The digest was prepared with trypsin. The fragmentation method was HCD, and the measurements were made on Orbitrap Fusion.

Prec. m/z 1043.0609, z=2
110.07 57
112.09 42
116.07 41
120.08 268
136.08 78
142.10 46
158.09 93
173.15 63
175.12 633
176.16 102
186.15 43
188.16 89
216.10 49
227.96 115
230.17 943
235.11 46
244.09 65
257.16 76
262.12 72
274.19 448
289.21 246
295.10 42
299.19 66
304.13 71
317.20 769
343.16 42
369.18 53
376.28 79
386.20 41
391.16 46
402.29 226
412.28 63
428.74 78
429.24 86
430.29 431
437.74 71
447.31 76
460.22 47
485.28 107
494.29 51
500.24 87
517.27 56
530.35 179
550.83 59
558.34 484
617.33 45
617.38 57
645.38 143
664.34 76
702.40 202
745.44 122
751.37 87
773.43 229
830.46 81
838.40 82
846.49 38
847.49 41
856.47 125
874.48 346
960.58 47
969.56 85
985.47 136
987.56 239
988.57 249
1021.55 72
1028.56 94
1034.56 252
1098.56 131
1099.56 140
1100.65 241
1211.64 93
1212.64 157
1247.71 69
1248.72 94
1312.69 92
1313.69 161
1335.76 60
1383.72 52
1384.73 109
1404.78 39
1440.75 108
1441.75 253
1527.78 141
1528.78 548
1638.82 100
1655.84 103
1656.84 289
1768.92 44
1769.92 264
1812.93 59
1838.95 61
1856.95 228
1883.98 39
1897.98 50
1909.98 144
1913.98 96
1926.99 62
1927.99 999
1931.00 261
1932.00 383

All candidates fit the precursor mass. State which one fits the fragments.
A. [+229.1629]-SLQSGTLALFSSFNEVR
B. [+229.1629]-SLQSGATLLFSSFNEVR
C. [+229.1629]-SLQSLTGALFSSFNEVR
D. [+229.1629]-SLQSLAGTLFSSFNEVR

Selected: B, [+229.1629]-SLQSGATLLFSSFNEVR.

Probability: 99%
Fragment ions: 230.17 cleaved tag, 317.20 b1+, 175.12 y1+, 558.34 b3+, 274.19 y2+, 430.29 b2+, 874.48 b7+, 120.08 Imm-F, 1034.56 precursor-NH3++, 988.57 b8+ iso1, 289.21 a1+, 1100.65 b9+, 987.56 b8+, 773.43 b6+, 402.29 a2+, 702.40 b5+, 530.35 a3+, 645.38 b4+, 1527.78 y14+, 1099.56 y9+ iso1, 985.47 y8+, 1098.56 y9+, 856.47 b7-H2O+, 745.44 a6+, 1440.75 y13+, 1655.84 y15+, 1638.82 y15-NH3+, 1248.72 b10+ iso1, 1211.64 y10+, 158.09 y1-NH3+, 1312.69 y11+, 751.37 y6+, 500.24 y4-NH3+, 969.56 b8-H2O+, 838.40 y7+, 257.16 y2-NH3+, 664.34 y5+, 262.12 int FN, 1247.71 b10+, 244.09 int NE, 412.28 b2-H2O+, 617.38 a4+, 517.27 y4+, 1383.72 y12+, 216.10 int QS, 235.11 int FS, 391.16 int FNE, 1768.92 y16+, 343.16 int NEV, 112.09 Imm-R-NH3, 386.20 y3-NH3+, 847.49 a7+ iso1, 846.49 a7+